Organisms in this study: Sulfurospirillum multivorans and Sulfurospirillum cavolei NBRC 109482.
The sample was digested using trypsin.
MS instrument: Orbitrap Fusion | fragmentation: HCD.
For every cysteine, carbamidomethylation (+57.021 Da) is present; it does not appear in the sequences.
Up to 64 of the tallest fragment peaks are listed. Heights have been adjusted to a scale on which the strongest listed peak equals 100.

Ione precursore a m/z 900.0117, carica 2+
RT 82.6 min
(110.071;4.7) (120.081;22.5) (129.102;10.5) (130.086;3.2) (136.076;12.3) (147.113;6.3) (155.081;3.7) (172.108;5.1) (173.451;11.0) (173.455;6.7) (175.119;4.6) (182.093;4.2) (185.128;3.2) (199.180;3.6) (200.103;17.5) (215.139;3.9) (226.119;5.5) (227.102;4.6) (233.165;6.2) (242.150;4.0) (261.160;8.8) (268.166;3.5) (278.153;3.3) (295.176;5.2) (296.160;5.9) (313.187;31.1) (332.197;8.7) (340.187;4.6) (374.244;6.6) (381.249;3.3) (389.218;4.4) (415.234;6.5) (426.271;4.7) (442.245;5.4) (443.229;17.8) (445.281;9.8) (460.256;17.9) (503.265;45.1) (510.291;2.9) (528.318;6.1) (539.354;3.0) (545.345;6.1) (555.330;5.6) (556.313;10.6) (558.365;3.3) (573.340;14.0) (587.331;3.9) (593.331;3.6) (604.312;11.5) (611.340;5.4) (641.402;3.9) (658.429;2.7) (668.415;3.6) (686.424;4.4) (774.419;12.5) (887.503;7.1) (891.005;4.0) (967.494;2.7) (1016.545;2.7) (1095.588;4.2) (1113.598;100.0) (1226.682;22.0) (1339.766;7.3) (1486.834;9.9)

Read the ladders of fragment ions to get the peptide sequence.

The precursor ion at m/z 900.0117 carries charge 2+, so its neutral mass is 1798.009 Da.

From a start of water plus a proton (19.018), the y ions read from the C-terminal end:
y1 147.113: +128.095 = K
y2 278.153: +131.040 = M
y4 503.265: +225.112 = a mass that would fit P + Q
y5 604.312: +101.047 = T
y7 774.419: +170.107 = a mass that would fit A + V, or G + L/I
y8 887.503: +113.084 = L/I
y9 1016.545: +129.042 = E
y10 1113.598: +97.053 = P
y11 1226.682: +113.084 = L/I
y12 1339.766: +113.084 = L/I
y13 1486.834: +147.068 = F
From the final y ion to the whole peptide (MH+): 312.18 = an open gap

b series, read from the N-terminus, starting from a proton (1.007):
b2 200.103: +199.096 = a mass that would fit A + Q
b3 313.187: +113.084 = L/I
b4 460.256: +147.069 = F
b5 573.340: +113.084 = L/I
b6 686.424: +113.084 = L/I

So far the sequence reads [199.096]LFLLPEL[170.107]T[225.112]MK, with masses in place of the unread parts. Leu and Ile weigh the same, so both are written L.

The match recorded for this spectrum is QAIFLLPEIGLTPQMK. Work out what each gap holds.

199.096 = QA (calculated 199.096)
170.107 = GL (calculated 170.106)
225.112 = PQ (calculated 225.111)
The peptide's calculated mass is 1798.006 Da.

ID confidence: confident, 99%
Peak annotations:
y10+	1113.598
y4+	503.265
b3+	313.187
immonium F	120.081
y11+	1226.682
b4+	460.256
b4-NH3+	443.229
b2+	200.103
b5+	573.340
y7+	774.419
y5+	604.312
b5-NH3+	556.313
y1-H2O+	129.102
y13+	1486.834
internal-AIFL	445.281
internal-IF	261.160
internal-AIF	332.197
y12+	1339.766
y8+	887.503
internal-IFL	374.244
y1+	147.113
internal-IF-CO	233.165
a5+	545.345
b3-NH3+	296.160
b5-H2O+	555.330
internal-PQ	226.119
internal-PEIGLT	611.340
b4-H2O+	442.245
b3-H2O+	295.176
a2+	172.108
internal-LPE	340.187
internal-PE	227.102
b6+	686.424
y10-H2O+	1095.588
b2-H2O+	182.093
parent-H2O++	891.005
internal-LT	215.139
b6-H2O+	668.415
y2+	278.153
internal-AI	185.128
y1-NH3+	130.086
internal-PEIGL	510.291
y9+	1016.545
a6+	658.429